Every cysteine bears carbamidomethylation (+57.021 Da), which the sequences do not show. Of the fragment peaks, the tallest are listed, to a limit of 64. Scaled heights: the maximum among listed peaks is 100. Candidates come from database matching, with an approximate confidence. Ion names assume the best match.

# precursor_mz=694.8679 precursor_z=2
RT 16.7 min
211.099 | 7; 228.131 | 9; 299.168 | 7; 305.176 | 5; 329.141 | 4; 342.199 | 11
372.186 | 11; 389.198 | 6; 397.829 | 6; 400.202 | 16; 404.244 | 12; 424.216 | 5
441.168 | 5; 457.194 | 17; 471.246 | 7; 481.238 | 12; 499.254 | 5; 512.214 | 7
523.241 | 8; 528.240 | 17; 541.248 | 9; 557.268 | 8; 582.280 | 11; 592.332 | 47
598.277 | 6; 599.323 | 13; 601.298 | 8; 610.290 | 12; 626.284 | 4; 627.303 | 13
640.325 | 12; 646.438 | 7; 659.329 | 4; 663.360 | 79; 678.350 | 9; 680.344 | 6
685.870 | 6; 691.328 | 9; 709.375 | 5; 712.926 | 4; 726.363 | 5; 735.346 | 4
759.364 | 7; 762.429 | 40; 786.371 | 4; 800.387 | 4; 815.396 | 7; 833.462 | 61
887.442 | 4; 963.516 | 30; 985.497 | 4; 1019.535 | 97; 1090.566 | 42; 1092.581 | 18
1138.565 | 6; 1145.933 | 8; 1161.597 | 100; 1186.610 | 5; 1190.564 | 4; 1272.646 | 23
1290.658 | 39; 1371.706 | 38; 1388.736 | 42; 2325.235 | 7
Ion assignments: 305.176 [y_3]; 404.244 [y_4]; 592.332 [y_6]; 663.360 [y_7]; 762.429 [y_8]; 833.462 [y_9]; 1019.535 [y_11]; 1090.566 [y_12]; 1161.597 [y_13]; 228.131 [b_2]; 299.168 [b_3]; 627.303 [b_7]; 726.363 [b_8]; 985.497 [b_11]; 1272.646 [y_14-NH3]; 610.290 [b_7-NH3]; 685.870 [precursor-H2O++]; 329.141 [internal AAGE]; 389.198 [internal STVT]
Candidate: VQAAGEAVASTVTGK
Reliability: 99%
Alternatives: none
Elemental formula: C58H101N17O22; Calculated mass: 1387.7307 Da; Precursor mass error: -6.8 ppm; Matched intensity: 55%; Bonds covered: 9 of 14; Residues the ladder does not order: V1-Q2, G5-E6, S10-T11, T13-K15

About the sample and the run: The sample derives from Periconia digitata. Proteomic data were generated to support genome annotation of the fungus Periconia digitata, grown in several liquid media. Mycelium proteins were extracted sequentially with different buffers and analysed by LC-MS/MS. The protease here was trypsin. Spectra were acquired on timsTOF Pro.